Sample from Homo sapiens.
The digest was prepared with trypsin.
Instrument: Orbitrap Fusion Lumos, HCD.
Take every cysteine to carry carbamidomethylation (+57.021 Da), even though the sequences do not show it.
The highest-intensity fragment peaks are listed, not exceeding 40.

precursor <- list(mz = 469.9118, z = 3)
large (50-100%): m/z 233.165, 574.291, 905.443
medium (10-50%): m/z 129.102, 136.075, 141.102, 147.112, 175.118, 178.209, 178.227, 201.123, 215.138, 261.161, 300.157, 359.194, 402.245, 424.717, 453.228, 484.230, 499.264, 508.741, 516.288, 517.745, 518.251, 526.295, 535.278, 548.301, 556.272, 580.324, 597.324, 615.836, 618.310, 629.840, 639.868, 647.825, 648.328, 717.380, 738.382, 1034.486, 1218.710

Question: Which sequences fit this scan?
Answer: LFLEGMHYK(+114.04)R, probability 0.99

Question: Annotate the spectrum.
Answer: y1 +R = 175.118 | y3 +YK(+114.04) = 580.324 | y4 +H = 717.380 | y4^2 = 359.194 | y5^2 +M = 424.717 | y6 +G = 905.443 | y6^2 = 453.228 | y7 +E = 1034.486 | y7^2 = 517.745 | y8^2 +L = 574.291 | y9^2 +F = 647.825 | b2 +LF = 261.161 | y7-H2O^2 = 508.741 | a2 = 233.165 | internal-LEG = 300.157 | imm(Y) = 136.075 | y7^2 iso1 = 518.251 | y9^2 iso1 = 648.328